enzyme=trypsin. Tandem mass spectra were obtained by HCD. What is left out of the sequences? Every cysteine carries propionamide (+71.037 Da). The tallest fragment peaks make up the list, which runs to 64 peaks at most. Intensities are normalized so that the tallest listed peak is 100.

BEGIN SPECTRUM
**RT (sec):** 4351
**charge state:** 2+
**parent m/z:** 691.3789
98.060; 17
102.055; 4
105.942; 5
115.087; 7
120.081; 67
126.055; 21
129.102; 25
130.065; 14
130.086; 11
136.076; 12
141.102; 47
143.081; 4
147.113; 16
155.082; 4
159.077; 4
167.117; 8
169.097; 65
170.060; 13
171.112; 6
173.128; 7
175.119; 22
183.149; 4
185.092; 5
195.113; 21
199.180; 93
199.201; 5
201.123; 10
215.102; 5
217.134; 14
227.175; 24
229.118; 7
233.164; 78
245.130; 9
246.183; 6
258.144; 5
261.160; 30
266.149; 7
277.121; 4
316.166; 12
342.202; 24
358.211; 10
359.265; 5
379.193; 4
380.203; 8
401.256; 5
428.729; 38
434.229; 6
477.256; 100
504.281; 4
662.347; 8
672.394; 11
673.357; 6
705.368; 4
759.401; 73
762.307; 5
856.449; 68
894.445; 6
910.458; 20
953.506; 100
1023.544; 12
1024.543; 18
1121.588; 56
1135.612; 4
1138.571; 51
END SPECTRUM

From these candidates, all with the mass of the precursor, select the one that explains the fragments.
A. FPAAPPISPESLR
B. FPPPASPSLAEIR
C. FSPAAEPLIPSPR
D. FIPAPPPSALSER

D

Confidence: 99%
Explained peaks: 175.119 is y_1+; 504.281 is y_4+; 662.347 is y_6+; 759.401 is y_7+; 380.203 is y_7++; 856.449 is y_8+; 428.729 is y_8++; 953.506 is y_9+; 477.256 is y_9++; 1024.543 is y_10+; 1121.588 is y_11+; 261.160 is b_2+; 358.211 is b_3+; 233.164 is a_2+; 141.102 is internal PA-CO; 159.077 is internal SA; 167.117 is internal PP-CO; 169.097 is internal PA; 173.128 is internal LS-CO; 185.092 is internal PS; 195.113 is internal PP; 201.123 is internal LS; 266.149 is internal PAP; 102.055 is immonium E; 120.081 is immonium F